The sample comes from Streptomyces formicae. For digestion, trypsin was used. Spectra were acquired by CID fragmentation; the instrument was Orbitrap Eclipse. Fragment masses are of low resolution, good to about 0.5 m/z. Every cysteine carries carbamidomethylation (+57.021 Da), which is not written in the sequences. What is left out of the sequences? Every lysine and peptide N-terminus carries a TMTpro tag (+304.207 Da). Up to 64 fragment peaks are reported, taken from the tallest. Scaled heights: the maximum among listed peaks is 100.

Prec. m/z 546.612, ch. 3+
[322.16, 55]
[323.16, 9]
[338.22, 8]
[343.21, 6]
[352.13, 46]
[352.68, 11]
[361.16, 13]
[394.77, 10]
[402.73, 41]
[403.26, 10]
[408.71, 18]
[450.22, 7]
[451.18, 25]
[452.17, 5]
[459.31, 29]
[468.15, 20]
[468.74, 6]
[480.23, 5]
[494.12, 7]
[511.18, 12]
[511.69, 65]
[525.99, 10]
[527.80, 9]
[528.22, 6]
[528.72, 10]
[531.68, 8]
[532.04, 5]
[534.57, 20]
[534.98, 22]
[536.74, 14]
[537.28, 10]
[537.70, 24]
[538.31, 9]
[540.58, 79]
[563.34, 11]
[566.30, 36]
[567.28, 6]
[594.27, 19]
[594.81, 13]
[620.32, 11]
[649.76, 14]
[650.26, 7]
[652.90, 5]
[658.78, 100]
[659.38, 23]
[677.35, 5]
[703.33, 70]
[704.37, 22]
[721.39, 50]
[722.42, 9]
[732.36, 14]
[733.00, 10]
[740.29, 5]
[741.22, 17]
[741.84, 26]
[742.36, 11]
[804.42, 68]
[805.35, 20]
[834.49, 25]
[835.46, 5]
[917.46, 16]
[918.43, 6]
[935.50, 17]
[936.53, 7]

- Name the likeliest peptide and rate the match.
  NGSGTITHDEFR (0.99)

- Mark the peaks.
  y2 322.16 | y5^2+ 352.13 | y6^2+ 402.73 | b6-H2O^2+ 408.71 | y7-H2O^2+ 450.22 | y3 451.18 | y3 13C 452.17 | b8-H2O^2+ 527.80 | b8^2+ 536.74 | precursor-H2O^3+ 540.58 | b3 563.34 | y4 566.30 | y4 13C 567.28 | b9^2+ 594.27 | b4 620.32 | b10^2+ 658.78 | y5 703.33 | b5 721.39 | b5 13C 722.42 | b11^2+ 732.36 | y6 804.42 | y6 13C 805.35 | b6 834.49 | b6 13C 835.46 | y7 917.46 | y7 13C 918.43 | b7 935.50 | b7 13C 936.53

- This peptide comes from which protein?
  Calcium binding protein (KY5_7596, A0A291QMA9), residues 145 to 156.

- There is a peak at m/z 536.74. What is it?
  At m/z 536.74: b8^2+, corresponding to the first 8 residues (NGSGTITH), charge 2+.